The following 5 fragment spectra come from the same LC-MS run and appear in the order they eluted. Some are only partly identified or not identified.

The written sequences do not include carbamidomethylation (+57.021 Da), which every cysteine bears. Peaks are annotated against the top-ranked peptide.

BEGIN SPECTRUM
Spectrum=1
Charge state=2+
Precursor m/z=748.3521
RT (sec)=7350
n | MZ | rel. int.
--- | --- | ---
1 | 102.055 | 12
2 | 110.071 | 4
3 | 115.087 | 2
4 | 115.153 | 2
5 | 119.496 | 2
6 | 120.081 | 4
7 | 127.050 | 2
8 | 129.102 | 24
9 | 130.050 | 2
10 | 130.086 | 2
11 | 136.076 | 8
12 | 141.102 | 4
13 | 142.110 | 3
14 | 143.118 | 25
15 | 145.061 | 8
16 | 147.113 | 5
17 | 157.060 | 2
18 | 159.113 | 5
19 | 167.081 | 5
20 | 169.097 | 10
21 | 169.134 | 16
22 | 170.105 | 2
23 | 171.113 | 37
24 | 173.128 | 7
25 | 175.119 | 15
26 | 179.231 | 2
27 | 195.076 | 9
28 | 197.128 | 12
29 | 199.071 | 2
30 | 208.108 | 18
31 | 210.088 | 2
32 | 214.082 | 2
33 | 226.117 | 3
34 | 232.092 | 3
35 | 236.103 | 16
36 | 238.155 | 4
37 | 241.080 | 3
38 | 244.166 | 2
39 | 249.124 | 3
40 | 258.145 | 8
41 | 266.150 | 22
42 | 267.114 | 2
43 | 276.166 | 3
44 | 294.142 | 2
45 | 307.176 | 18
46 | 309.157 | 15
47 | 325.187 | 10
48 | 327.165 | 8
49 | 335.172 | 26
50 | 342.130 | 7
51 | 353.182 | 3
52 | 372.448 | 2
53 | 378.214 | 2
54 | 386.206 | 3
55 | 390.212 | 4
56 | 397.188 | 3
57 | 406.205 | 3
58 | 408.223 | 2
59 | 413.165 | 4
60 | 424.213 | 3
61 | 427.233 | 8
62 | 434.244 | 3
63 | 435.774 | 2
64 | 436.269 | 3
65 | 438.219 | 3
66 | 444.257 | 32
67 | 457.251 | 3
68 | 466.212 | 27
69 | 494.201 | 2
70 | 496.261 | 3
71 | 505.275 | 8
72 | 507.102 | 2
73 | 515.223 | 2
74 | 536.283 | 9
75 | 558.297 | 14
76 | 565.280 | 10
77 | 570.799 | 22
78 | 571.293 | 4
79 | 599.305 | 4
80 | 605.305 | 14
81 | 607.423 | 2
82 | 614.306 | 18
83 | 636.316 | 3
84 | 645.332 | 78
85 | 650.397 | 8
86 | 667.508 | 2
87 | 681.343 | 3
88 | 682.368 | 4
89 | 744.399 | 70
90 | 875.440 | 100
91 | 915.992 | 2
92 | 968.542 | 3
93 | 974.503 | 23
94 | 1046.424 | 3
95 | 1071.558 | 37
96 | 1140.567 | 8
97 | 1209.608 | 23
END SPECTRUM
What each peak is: y1 +R 175.119, y2 +T 276.166, y4 +PA 444.257, y5 +N 558.297, y6 +S 645.332, y7 +V 744.399, y8 +M 875.440, y8^2 438.219, y9 +V 974.503, y10 +P 1071.558, y10^2 536.283, b2 +VA 171.113, b3 +S 258.145, y4-NH3 427.233, y11-H3PO4 1140.567, y11-H3PO4^2 570.799, y12-H3PO4^2 614.306, b4-H3PO4 327.165, b5-H3PO4 424.213, a2 143.118, int PA-CO 141.102, int PA 169.097, int PV-CO 169.134, int PV 197.128
Rank 1: VASS[Phospho]PVMVSNPATR - high
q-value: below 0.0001 | Precursor neutral mass: 1494.690 Da | Stretches of unproven order: V1-A2, P11-A12

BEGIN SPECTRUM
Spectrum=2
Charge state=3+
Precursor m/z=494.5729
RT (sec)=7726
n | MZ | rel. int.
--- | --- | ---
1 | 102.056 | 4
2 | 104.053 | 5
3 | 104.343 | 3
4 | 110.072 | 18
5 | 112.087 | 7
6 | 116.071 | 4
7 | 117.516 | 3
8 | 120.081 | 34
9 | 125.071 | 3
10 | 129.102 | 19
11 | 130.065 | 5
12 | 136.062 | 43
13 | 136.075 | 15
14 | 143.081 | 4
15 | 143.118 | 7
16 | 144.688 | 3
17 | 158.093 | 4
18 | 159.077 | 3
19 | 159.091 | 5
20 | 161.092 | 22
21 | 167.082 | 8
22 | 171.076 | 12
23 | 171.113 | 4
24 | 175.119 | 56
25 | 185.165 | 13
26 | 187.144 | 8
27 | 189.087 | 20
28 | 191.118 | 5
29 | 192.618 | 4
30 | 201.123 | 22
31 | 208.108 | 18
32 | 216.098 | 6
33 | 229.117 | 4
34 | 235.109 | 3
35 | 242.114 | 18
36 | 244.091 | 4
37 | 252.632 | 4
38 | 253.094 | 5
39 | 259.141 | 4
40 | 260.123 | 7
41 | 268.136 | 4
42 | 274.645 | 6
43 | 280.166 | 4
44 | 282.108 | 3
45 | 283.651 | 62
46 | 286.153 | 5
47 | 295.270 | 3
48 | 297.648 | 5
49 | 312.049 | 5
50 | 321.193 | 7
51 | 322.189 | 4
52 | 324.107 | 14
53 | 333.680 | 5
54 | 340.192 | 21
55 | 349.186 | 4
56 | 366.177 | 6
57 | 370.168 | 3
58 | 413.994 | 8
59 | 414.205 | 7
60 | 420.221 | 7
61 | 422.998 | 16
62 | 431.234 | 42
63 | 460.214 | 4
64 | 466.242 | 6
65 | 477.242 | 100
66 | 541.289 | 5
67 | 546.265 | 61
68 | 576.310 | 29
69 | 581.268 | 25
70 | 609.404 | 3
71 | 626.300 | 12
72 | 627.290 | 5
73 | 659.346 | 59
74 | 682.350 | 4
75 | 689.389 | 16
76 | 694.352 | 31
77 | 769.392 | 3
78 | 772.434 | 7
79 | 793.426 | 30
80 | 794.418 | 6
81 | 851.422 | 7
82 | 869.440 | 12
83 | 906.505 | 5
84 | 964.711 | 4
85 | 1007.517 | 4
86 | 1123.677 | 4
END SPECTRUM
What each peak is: y1 +R 175.119, y3 +QQ 431.234, y4 +D 546.265, y5 +L 659.346, y6 +L 772.434, b2 +TS 189.087, b3 +A 260.123, y1-NH3 158.093, y2-NH3 286.153, y3-NH3 414.205, b2-H2O 171.076, b3-H2O 242.114, a2 161.092, Imm-R-NH3 112.087
Rank 1: TSAVSS[Phospho]PLLDQQR - low; alternatively TSAVS[Phospho]SPLLDQQR - very low
Precursor neutral mass: 1480.697 Da
Probable co-eluting peptide: SQIHDIVLVGGSTR, 3+, precursor 494.61. Ions: b2 216.098, y4 420.221, b4 466.242, y5 477.242, y6 576.310, b5 581.268, y7 689.389, b6 694.352, b8 906.505

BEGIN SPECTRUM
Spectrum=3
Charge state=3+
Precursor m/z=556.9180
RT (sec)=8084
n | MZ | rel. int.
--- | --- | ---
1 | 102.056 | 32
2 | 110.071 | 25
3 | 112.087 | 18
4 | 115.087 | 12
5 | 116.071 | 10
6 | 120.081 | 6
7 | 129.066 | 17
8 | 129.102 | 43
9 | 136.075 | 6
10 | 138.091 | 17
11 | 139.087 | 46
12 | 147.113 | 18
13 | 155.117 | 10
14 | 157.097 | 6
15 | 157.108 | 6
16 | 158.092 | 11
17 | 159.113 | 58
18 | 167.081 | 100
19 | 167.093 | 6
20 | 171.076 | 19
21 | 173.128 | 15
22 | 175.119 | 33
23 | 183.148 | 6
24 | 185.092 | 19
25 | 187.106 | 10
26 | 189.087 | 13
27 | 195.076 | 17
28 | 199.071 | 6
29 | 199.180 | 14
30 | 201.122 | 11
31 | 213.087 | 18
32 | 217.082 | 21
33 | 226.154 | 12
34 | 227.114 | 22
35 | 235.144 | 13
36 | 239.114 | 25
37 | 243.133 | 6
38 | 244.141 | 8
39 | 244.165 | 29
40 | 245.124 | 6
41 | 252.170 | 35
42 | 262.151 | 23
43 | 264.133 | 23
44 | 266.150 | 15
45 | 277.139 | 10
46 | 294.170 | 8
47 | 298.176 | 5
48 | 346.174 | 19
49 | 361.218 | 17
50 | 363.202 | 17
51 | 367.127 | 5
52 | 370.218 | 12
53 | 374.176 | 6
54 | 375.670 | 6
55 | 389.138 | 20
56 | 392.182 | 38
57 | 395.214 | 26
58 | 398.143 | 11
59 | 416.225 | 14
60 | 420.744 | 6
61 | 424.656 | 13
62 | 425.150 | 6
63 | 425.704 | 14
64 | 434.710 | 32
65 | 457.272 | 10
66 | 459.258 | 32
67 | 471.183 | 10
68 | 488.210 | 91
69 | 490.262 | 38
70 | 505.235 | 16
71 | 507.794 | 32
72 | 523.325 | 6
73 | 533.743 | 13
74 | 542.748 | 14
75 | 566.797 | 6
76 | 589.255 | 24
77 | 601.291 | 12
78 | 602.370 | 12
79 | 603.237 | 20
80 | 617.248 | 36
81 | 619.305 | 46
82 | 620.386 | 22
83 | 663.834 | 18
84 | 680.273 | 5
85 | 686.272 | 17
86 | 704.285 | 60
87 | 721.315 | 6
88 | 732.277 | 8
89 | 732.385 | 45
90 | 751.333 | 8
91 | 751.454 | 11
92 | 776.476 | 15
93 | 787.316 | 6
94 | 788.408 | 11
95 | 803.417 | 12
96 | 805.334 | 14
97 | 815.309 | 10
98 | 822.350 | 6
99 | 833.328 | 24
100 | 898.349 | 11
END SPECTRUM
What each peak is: y1 +R 175.119, y2 +S 262.151, y3 +V 361.218, y4 +E 490.262, y5 +E 619.305, y6 +L 732.385, y7 +A 803.417, b6^2 398.143, y1-H2O 157.108, y1-NH3 158.092, y2-H2O 244.141, y2-NH3 245.124, y5-H2O 601.291, b6-H2O^2 389.138, b7-H2O^2 424.656, b7-NH3^2 425.150, Imm-E 102.056, Imm-H 110.071, Imm-R-NH3 112.087, Imm-F 120.081
Rank 1: QFS[Phospho]HTNAALEEVSR - medium; alternatively QFSHT[Phospho]NAALEEVSR - very low
Precursor neutral mass: 1667.732 Da

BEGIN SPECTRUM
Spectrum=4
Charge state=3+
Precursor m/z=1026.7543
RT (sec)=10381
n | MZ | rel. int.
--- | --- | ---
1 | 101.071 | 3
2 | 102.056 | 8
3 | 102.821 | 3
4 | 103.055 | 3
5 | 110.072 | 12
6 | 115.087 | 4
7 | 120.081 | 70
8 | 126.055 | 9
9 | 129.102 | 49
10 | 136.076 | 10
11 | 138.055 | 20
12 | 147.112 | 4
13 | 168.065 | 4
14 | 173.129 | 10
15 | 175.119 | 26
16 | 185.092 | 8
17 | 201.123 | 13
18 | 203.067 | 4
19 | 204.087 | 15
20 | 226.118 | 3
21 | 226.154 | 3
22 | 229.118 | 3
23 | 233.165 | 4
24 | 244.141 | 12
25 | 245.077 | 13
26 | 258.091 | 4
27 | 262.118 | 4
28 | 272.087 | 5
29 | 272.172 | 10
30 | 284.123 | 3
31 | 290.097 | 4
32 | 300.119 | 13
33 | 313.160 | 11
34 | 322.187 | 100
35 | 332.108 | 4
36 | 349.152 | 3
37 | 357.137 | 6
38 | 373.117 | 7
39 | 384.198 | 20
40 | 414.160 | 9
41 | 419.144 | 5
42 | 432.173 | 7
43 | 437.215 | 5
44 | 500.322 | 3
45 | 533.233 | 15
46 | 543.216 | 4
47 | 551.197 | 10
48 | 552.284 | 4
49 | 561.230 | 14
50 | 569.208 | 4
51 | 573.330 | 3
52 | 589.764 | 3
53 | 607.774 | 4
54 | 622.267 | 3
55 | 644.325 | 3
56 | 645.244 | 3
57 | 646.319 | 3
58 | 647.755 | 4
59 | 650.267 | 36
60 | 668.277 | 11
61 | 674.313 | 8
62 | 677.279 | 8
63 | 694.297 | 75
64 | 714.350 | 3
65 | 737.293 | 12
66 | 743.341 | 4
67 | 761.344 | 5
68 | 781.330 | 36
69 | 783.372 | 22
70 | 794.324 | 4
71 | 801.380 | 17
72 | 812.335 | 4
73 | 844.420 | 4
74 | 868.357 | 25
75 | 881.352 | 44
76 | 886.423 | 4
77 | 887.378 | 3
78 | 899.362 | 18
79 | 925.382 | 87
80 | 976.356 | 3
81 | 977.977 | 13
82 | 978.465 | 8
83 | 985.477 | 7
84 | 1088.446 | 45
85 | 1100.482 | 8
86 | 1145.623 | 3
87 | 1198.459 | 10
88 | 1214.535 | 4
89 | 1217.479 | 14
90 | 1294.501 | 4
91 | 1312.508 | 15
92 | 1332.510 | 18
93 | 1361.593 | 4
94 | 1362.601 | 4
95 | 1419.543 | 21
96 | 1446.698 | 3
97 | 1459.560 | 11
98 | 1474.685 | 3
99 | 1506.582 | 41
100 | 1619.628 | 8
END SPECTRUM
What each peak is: y1 +R 175.119, y2 +F 322.187, y3 +D 437.215, y5 +PC 694.297, y6 +S 781.330, y7 +S 868.357, y8 +G 925.382, y9 +Y 1088.446, y10 +E 1217.479, y11 +D 1332.510, y12 +S 1419.543, y13 +S 1506.582, b2 +RS 244.141, b5 +S[Phospho]AS 569.208, b6 +V 668.277, b8 +SG 812.335, b9 +S 899.362, b12 +PSD 1198.459, b14 +GG 1312.508, b15 +F 1459.560, y5-NH3 677.279, b3-H3PO4 313.160, b4-H3PO4 384.198, b5-H2O 551.197, b6-H2O 650.267, b7-H2O 737.293, b8-H3PO4 714.350, b8-H2O 794.324, b9-H3PO4 801.380, b9-H2O 881.352, b11-H3PO4 985.477, b12-H3PO4 1100.482, b14-H3PO4 1214.535, b14-H2O 1294.501, b14-H3PO4^2 607.774, b14-H2O^2 647.755, b15-H3PO4 1361.593, b16-H3PO4 1474.685, int IS-CO 173.129, int SP 185.092, int IS 201.123, int SD 203.067, int DE 245.077, int PC 258.091, int GGF 262.118, int SSD-H2O 272.087, int SSD 290.097, int PSD 300.119, int SDE 332.108, int PSDG 357.137, int PCD 373.117, int PSDGG 414.160, int SSDE 419.144, int PSDGGF 561.230, Imm-E 102.056, Imm-F 120.081, Imm-Y 136.076, b15-H3PO4 13C 1362.601
Rank 1: RSS[Phospho]ASVSGSPSDGGFISSDEYGSSPCDFR - medium; alternatively RS[Phospho]SASVSGSPSDGGFISSDEYGSSPCDFR - very low
Precursor neutral mass: 3077.241 Da

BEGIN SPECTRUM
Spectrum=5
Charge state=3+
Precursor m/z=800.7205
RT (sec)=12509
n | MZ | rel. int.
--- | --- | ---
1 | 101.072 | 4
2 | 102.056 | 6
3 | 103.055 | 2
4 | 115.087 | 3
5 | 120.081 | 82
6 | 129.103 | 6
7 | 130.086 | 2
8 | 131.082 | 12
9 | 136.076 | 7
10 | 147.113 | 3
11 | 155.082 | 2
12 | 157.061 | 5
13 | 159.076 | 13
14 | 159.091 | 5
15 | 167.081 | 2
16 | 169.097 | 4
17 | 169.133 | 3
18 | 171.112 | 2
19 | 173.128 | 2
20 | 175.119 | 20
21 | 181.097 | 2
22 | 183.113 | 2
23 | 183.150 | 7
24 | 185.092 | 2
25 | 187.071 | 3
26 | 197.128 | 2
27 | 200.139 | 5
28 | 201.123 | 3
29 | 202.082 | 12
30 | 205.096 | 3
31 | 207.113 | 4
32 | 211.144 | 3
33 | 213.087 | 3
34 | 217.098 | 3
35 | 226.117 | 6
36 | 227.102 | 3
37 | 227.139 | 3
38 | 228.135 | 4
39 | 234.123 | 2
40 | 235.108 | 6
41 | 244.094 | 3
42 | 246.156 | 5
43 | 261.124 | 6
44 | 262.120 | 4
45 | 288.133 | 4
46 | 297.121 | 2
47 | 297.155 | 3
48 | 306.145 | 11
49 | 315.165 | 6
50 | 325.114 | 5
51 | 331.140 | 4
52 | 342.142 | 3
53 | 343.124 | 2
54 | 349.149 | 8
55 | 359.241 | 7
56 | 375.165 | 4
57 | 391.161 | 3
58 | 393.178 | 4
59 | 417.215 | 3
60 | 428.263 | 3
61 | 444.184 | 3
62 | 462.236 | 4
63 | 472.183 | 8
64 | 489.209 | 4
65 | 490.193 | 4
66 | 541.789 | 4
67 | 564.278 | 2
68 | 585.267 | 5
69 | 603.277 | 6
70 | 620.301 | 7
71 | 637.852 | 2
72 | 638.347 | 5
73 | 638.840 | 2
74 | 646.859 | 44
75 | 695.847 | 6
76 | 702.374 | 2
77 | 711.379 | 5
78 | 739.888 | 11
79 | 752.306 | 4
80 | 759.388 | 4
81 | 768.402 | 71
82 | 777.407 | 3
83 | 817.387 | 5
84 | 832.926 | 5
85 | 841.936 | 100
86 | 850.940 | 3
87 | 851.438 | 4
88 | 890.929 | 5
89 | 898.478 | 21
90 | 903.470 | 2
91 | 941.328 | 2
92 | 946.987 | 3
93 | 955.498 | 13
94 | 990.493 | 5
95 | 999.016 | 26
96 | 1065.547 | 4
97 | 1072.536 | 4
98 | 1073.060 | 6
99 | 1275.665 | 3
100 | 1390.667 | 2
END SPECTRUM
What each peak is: y1 +R 175.119, y2 +A 246.156, y3 +L 359.241, y11^2 695.847, y14^2 +GGE 817.387, y15^2 +F 890.929, b2 +SA 159.076, b3 +F 306.145, b4 +S 393.178, b6 +NL 620.301, y4-H3PO4 428.263, y9-H3PO4^2 541.789, y11-H3PO4^2 646.859, y12-H3PO4^2 711.379, y13-H3PO4^2 739.888, y14-H3PO4^2 768.402, y15-H3PO4^2 841.936, y16-H3PO4^2 898.478, y17-H3PO4^2 955.498, y18-H3PO4^2 999.016, y19-H3PO4^2 1072.536, b3-H2O 288.133, b4-H2O 375.165, b5-H2O 489.209, b5-NH3 490.193, b6-NH3 603.277, a2 131.082, int LS-CO 173.128, int LS-H2O 183.113, int PL-CO 183.150, int GE 187.071, int NL-CO 200.139, int LS 201.123, int SN 202.082, int FG 205.096, int FS-CO 207.113, int PL 211.144, int FS-H2O 217.098, int EP 227.102, int NL 228.135, int FS 235.108, int GGE 244.094, int FGG 262.120, int SNL-H2O 297.155, int SNL 315.165, int FSN-H2O 331.140, int FSN 349.149, int FGGE 391.161, int FSNL 462.236, Imm-E 102.056, Imm-F 120.081, Imm-Y 136.076
Rank 1: SAFSNLFGGEPLSYTRFS[Phospho]LAR - medium; alternatively SAFSNLFGGEPLS[Phospho]YTRFSLAR - very low; alternatively SAFSNLFGGEPLSYT[Phospho]RFSLAR - very low
Precursor neutral mass: 2399.140 Da

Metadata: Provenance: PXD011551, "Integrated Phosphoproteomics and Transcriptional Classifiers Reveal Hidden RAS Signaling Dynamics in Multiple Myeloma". The sample originates from Homo sapiens. Phosphoproteomics of human multiple myeloma cell lines to study RAS-related signaling. Here two lines, MM.1S and AMO-1, are profiled in three biological replicates each, label-free. Cells lysed in guanidine HCl, trypsin digested, desalted on C18, phosphopeptides enriched by Fe3+-IMAC; nanoLC 3.5 h gradient on C18, Q Exactive Plus, data-dependent HCD, label-free. Experimental condition: health: multiple myeloma; strain: AMO-1; extract: phosphopeptide enrichment (Fe3+-IMAC). Digest: trypsin. Which instrument and fragmentation? Q Exactive Plus and HCD.